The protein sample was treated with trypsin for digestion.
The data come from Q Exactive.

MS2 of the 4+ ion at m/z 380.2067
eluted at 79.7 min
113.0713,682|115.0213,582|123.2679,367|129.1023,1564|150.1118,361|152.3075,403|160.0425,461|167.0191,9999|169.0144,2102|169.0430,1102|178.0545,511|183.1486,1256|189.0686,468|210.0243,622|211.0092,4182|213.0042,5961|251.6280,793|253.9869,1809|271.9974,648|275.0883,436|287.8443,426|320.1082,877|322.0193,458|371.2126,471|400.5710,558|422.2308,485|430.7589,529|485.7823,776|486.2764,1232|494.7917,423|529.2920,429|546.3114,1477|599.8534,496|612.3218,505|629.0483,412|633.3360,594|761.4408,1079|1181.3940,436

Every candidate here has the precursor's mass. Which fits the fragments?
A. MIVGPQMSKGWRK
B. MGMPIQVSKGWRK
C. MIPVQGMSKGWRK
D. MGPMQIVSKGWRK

B fits best. b and y ions that find a matching peak: 2 for A, 7 for B, 2 for C and 4 for D.

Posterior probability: 99%
Assignments: 129.1023 (y_1-H2O), 189.0686 (b_2), 320.1082 (b_3), 430.7589 (y_7++), 485.7823 (y_8-H2O++), 486.2764 (y_8-NH3++), 494.7917 (y_8++), 529.2920 (y_4-NH3), 546.3114 (y_4), 599.8534 (y_10++), 761.4408 (y_6)